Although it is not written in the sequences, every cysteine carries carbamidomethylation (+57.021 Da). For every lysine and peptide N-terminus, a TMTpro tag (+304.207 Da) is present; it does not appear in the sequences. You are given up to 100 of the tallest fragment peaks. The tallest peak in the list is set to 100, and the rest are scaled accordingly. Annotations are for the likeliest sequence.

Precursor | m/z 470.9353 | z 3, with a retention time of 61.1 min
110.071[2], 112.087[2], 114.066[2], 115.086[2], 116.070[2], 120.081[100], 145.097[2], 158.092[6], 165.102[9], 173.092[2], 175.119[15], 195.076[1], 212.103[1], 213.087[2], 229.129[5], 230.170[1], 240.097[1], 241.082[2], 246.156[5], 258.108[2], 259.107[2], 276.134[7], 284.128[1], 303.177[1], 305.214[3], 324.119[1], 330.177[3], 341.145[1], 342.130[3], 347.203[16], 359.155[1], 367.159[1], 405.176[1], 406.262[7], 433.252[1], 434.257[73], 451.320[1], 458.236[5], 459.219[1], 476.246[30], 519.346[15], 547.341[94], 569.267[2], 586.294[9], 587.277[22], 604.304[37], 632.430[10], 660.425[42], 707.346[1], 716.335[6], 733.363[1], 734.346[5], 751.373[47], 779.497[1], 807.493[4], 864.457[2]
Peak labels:
112.087	immonium R-NH3
120.081	immonium F
145.097	TA-CO internal
158.092	y1-NH3+
165.102	y3-H2O++
173.092	TA internal
175.119	y1+
229.129	y2-NH3+
240.097	QE-H2O internal
246.156	y2+
258.108	QE internal
276.134	FQ internal
305.214	intact tag
330.177	y3-NH3+
341.145	QET-H2O internal
347.203	y3+
359.155	QET internal
405.176	FQE internal
406.262	a1+
434.257	b1+
458.236	y4-H2O+
459.219	y4-NH3+
476.246	y4+
519.346	a2+
547.341	b2+
586.294	y5-H2O+
587.277	y5-NH3+
604.304	y5+
632.430	a3+
660.425	b3+
733.363	y6-H2O+
734.346	y6-NH3+
751.373	y6+
779.497	a4+
807.493	b4+
864.457	y7+
Interpretation: ELIFQETAR
Match probability: 0.99
Modifications: only the fixed ones | Calculated mass: 1409.7839 Da | Mass error: +0.1 ppm | Cleavages seen: 8 of 8 | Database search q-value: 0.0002 | Protein match: Mitogen-activated protein kinase 3 (Mapk3, P21708) | Position in protein: 363-371 | Species: Rattus norvegicus | Order taken from the database: none

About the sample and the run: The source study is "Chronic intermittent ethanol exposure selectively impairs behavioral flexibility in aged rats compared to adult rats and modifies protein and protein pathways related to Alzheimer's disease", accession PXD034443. Organism of origin: Rattus norvegicus. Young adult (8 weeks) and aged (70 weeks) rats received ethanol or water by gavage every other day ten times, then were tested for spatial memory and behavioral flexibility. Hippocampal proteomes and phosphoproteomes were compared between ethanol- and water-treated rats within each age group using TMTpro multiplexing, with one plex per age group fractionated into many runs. Sample details: material: hippocampus; time: aged (70 weeks old at start); tmt mix: ethanol gavage and water gavage rats; fraction: 24. Enzymatic digestion was performed using trypsin. Data acquired on Q Exactive HF.